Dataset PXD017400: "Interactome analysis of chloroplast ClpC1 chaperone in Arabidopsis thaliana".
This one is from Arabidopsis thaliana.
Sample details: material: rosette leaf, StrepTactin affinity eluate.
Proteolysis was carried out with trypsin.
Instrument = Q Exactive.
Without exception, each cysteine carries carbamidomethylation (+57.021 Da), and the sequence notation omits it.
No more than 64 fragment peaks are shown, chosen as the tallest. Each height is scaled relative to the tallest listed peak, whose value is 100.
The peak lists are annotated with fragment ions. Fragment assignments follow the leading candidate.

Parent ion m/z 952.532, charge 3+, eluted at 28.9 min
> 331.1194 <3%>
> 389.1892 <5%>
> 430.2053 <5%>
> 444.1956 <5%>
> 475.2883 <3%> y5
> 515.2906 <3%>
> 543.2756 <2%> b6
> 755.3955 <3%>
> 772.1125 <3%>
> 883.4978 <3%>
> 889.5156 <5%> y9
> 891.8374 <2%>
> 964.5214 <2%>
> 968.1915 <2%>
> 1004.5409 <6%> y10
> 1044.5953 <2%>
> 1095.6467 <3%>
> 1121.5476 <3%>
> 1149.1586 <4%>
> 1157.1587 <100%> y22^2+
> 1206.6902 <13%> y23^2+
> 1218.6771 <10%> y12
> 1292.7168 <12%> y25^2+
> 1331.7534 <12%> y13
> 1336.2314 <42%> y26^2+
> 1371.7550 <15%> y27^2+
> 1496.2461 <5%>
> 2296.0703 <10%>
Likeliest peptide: IASGDVPETIEGKKVITLDMGLLVAGTK
Match probability: 0.90
Modified residues: none; Monoisotopic mass: 2854.5725 Da; Share of listed intensity explained: 78%; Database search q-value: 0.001